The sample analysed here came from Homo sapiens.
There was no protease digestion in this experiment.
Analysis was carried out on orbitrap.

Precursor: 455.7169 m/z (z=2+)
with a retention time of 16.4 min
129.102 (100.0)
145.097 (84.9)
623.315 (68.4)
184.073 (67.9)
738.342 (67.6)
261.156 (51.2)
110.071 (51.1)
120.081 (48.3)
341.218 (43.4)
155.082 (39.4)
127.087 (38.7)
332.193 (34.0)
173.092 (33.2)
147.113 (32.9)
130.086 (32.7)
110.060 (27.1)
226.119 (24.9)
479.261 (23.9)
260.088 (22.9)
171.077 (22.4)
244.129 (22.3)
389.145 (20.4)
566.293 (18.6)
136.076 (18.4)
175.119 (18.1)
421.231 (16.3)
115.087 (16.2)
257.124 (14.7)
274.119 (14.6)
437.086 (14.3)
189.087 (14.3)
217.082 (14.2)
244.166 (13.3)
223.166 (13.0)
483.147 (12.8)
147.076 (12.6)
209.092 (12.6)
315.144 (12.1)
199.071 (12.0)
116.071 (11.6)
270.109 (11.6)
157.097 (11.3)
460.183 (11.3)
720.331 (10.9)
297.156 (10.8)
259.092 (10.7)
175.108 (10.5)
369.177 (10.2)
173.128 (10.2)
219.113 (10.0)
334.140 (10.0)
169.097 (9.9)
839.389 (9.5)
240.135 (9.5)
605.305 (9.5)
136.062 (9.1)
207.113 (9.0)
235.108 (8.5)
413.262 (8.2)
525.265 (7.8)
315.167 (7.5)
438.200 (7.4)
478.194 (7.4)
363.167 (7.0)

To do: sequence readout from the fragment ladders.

With a charge of 2+, the precursor at m/z 455.7169 amounts to 909.419 Da as a neutral molecule.

y ladder, read from the C-terminal end, beginning with water plus a proton (19.018):
y1 147.113: +128.095 = K
y2 261.156: +114.043 = N
y3 332.193: +71.037 = A
y4 479.261: +147.068 = F
y5 566.293: +87.032 = S
y6 623.315: +57.022 = G
y7 738.342: +115.027 = D
y8 839.389: +101.047 = T
Gap between the last y ion and the whole peptide (MH+): 71.04 = A

The matching sequence is ATDGSFANK, which has a calculated mass of 909.419 Da.

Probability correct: 0.99
Fragment matches:
147.113  y1 +K
261.156  y2 +N
332.193  y3 +A
479.261  y4 +F
240.135  y4++
566.293  y5 +S
623.315  y6 +G
738.342  y7 +D
839.389  y8 +T
173.092  b2 +AT
129.102  y1-H2O
130.086  y1-NH3
244.129  y2-NH3
315.167  y3-NH3
605.305  y6-H2O
720.331  y7-H2O
155.082  b2-H2O
270.109  b3-H2O
145.097  a2
189.087  TD-CO internal
199.071  TD-H2O internal
207.113  SF-CO internal
217.082  TD internal
219.113  FA internal
235.108  SF internal
260.088  DGS internal
363.167  GSFA internal
120.081  Imm-F